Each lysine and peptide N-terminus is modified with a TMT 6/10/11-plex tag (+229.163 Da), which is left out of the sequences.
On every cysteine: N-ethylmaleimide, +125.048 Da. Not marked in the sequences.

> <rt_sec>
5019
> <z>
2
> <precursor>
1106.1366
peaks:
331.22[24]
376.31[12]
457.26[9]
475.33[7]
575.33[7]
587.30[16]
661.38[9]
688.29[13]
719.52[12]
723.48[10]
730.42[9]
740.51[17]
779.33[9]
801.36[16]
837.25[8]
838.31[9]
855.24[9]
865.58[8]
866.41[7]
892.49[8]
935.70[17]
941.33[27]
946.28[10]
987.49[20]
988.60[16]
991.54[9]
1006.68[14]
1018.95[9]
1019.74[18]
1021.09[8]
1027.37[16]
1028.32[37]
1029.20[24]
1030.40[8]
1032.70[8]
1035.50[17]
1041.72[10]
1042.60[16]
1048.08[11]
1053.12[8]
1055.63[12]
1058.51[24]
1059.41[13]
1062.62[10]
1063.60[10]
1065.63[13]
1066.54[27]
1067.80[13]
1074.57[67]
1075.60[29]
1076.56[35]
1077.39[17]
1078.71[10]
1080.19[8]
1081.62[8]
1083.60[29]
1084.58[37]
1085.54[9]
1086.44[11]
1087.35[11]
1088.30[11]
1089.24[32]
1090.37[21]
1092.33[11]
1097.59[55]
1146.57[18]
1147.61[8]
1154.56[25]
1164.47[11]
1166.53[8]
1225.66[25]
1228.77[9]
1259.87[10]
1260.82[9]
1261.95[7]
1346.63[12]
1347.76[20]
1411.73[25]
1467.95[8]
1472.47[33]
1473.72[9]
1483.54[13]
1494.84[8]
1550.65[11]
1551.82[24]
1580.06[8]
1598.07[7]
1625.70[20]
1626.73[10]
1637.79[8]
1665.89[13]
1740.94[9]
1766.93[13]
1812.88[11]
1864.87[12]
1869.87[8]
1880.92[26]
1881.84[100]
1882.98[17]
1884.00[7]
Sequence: GIFNGFSITLKEDGVR (0.99)
Modified residues: only the fixed ones
Molecular formula: C95[13C]8H165N23[15N]2O28
Precursor mass error: +5.5 ppm
Share of listed intensity explained: 13%
Cleavages seen: 7 of 15
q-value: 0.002
Taxon: Mus musculus
Order taken from the database: G1-N4, G5-F6, L10-K11, E12-D13, G14-R16
Assigned peaks: y3 at 331.22, y5 at 575.33, b4 at 661.38, a6 at 837.25, b6 at 865.58, b8 at 1065.63, precursor-H2O++ at 1097.59, y8 at 1146.57, y8 13C at 1147.61, b9 at 1166.53, y9 at 1259.87, y9 13C at 1260.82, y10 at 1346.63, b13 at 1880.92

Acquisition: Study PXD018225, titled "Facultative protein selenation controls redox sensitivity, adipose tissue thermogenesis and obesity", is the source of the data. Source organism: Mus musculus. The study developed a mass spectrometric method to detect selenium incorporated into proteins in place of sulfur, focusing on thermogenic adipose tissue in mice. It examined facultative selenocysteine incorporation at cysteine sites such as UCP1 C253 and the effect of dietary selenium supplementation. The peptides come from proteins digested with trypsin. The spectra come from LTQ Orbitrap Velos, and fragmentation was by CID. Fragments were measured at unit resolution, so match them within 0.5 m/z.